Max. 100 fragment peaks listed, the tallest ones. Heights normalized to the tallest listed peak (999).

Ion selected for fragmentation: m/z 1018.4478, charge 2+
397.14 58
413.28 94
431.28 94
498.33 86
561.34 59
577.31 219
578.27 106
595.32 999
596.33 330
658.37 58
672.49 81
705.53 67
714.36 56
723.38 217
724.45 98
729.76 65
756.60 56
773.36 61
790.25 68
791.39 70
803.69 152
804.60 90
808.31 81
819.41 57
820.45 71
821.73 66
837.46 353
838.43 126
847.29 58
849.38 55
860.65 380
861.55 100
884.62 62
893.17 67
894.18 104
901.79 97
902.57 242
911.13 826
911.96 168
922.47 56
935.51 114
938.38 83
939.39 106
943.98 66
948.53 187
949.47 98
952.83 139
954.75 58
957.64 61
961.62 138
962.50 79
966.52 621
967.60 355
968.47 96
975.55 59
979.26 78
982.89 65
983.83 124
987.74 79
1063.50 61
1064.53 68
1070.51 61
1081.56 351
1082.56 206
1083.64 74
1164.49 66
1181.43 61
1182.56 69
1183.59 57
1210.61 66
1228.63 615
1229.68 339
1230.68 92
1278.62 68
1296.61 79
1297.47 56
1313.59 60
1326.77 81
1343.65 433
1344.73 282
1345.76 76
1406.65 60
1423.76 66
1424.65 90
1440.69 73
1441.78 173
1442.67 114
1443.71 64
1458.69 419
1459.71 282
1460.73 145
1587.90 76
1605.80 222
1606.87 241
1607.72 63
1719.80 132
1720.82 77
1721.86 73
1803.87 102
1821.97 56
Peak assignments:
397.14,y3
498.33,y4
595.32,y5
723.38,y6
837.46,y7
966.52,y8
1081.56,y9
1228.63,y10
1343.65,y11
672.49,y11++
1458.69,y12
1605.80,y13
803.69,y13++
1719.80,y14
860.65,y14++
911.13,y15++
961.62,y16++
431.28,b4
808.31,b7
1070.51,b9
1313.59,b11
577.31,y5-H2O
819.41,y7-H2O
948.53,y8-H2O
1063.50,y9-H2O
1064.53,y9-NH3
1210.61,y10-H2O
1440.69,y12-H2O
1803.87,y15-NH3
413.28,b4-H2O
561.34,b5-NH3
790.25,b7-H2O
791.39,b7-NH3
938.38,b8-NH3
1181.43,b10-H2O
1182.56,b10-NH3
1296.61,b11-NH3
1424.65,b12-NH3
596.33,y5 isotope
724.45,y6 isotope
838.43,y7 isotope
967.60,y8 isotope
1082.56,y9 isotope
1183.59,b10-NH3 isotope
1229.68,y10 isotope
1297.47,b11-NH3 isotope
1344.73,y11 isotope
1459.71,y12 isotope
1606.87,y13 isotope
1720.82,y14 isotope
Proposed peptide: NTTNFDDFDENKPTYSK (prob. 0.99)
Elemental formula: C88H126N22O34
Calculated monoisotopic mass: 2034.8807 Da
Intensity explained: 71%
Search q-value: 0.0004
Residues the ladder does not order: Y15-K17

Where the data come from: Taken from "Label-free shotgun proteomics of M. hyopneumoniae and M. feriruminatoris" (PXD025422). The study covers Mesomycoplasma hyopneumoniae 232 and Mycoplasma feriruminatoris. Protein digestion was performed with trypsin. Which instrument and fragmentation? LTQ Orbitrap Velos and CID. Fragments were measured at unit resolution, so match them within 0.5 m/z.